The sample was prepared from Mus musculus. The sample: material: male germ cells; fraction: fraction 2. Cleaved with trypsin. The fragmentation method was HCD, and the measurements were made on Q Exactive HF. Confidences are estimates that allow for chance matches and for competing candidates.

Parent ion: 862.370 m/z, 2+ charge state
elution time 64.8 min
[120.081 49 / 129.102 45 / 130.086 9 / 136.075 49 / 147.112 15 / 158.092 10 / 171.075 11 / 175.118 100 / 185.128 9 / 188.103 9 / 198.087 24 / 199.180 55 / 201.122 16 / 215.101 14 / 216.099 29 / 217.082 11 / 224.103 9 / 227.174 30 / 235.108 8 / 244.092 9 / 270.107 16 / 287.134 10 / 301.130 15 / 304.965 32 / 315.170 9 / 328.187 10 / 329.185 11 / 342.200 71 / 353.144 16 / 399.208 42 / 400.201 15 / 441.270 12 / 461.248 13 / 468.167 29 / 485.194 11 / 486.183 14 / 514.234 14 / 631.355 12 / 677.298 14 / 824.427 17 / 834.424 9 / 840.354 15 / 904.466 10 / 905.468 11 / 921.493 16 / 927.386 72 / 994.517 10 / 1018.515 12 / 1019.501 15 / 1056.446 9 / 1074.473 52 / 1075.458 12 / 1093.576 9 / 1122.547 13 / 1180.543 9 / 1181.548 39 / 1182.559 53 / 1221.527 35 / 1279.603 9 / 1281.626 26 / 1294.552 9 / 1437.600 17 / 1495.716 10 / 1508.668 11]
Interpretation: QSATDFFSYYDSHR
Confidence in the match: probable
Not ruled out: none close
Chemical formula: C77H102N20O26 | Matched intensity: 41% | Backbone bonds with an ion: 9 of 13 | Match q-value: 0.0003 | From protein: MKIAA0225 protein (Nup205, Q6ZQG1) | Taxon: Mus musculus
Interpreted peaks: F immonium at 120.081; Y immonium at 136.075; y1-NH3 at 158.092; y1 at 175.118; a2 at 188.103; b2-H2O at 198.087; b2 at 216.099; internal TD at 217.082; internal FS at 235.108; b3-NH3 at 270.107; b3 at 287.134; y3 at 399.208; b5-H2O at 485.194; b5-NH3 at 486.183; y4 at 514.234; y5 at 677.298; y6 at 840.354; y7 at 927.386; y8-H2O at 1056.446; y9 at 1221.527; y11 at 1437.600